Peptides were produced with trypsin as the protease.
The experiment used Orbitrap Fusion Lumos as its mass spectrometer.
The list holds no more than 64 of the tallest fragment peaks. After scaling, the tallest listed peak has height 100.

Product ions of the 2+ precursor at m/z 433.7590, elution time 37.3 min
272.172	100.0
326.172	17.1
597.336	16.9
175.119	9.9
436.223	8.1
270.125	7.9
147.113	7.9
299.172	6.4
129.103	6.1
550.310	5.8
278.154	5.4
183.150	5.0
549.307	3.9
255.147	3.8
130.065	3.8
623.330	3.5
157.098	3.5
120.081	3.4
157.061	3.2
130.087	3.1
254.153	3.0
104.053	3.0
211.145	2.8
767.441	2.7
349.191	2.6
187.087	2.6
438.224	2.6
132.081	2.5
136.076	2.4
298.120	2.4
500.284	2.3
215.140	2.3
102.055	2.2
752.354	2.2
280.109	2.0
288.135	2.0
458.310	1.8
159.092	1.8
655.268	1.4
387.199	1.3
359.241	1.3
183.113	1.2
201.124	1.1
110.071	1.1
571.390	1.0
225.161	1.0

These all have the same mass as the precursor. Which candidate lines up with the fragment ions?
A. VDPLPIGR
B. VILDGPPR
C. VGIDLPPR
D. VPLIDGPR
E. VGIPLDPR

VGIPLDPR, labeled E. Ion types: b and y; matched: 2 for A, 3 for B, 6 for C, 3 for D and 8 for E.

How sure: high
Annotation:
a_2: 129.103
b_2: 157.098
y_1: 175.119
int(IP-CO): 183.150
int(IP): 211.145
y_2-NH3: 255.147
y_2: 272.172
y_5++: 299.172
int(PLD): 326.172
y_3: 387.199
y_4: 500.284
y_5: 597.336
y_7: 767.441